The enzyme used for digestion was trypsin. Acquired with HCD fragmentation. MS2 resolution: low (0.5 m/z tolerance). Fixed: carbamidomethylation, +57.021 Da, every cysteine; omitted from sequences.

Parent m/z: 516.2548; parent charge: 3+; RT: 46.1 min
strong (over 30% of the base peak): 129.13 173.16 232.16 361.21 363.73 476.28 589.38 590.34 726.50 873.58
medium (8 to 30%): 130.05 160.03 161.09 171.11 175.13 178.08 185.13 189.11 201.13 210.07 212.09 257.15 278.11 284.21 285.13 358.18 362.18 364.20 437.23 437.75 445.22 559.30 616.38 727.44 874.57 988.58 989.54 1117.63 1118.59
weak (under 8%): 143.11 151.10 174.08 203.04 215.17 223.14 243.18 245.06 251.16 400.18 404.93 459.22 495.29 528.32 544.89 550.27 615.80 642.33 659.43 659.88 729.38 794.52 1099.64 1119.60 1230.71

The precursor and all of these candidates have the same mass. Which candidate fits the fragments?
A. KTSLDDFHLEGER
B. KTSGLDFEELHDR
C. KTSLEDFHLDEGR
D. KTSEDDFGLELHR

C = KTSLEDFHLDEGR. Totals of matched b and y ions: 10 for A, 5 for B, 16 for C and 6 for D.

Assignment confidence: 99%
Fragment ions:
175.13: y1+
212.09: b2-H2O+
215.17: y2-NH3+
232.16: y2+
243.18: y6+++
358.18: b9+++
361.21: y3+
362.18: y3+ isotope
363.73: y6++
437.23: y7++
459.22: y4-NH3+
476.28: y4+
550.27: y9-H2O++
559.30: b5+ or y9++
589.38: y5+
590.34: y5+ isotope
615.80: y10++
659.43: y11++
726.50: y6+
727.44: y6+ isotope
873.58: y7+
874.57: y7+ isotope
988.58: y8+
989.54: y8+ isotope
1099.64: y9-H2O+
1117.63: y9+
1118.59: y9+ isotope
1230.71: y10+